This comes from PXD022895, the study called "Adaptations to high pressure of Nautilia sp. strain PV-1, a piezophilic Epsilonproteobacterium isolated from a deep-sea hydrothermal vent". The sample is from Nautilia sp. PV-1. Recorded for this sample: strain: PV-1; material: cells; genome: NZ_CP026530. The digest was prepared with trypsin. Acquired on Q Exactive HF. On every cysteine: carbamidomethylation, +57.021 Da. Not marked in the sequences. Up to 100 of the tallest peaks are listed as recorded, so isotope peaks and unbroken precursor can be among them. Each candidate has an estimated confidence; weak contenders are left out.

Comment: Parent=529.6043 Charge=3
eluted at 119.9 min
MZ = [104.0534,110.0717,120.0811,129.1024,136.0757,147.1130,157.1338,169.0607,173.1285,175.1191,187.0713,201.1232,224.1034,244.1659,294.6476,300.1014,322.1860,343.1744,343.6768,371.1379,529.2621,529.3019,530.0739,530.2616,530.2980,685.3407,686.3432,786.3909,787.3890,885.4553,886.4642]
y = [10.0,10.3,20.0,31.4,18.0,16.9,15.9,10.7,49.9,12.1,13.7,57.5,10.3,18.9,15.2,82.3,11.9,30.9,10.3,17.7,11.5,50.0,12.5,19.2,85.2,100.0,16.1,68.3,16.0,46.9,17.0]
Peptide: EGMAISLVTPHEFR (very high, 99%)
Formula: C70H111N19O21S
Monoisotopic mass: 1585.7923 Da
Precursor error: -0.8 ppm
Bond coverage: 7 of 13
Order not shown by the fragments: E1-G2, M3-L7, H11-E12
Explained peaks:
y5: 685.3407
b3-H2O: 300.1014
y6: 786.3909
internal IS: 201.1232
internal IS-CO: 173.1285
y7: 885.4553
y5²⁺: 343.1744
imm. F: 120.0811
b4-H2O: 371.1379
y7 13C: 886.4642
y5 13C: 686.3432
y6 13C: 787.3890
y4²⁺: 294.6476
b2: 187.0713
y1: 175.1191
y2: 322.1860
b2-H2O: 169.0607
imm. H: 110.0717
y5²⁺ 13C: 343.6768
imm. M: 104.0534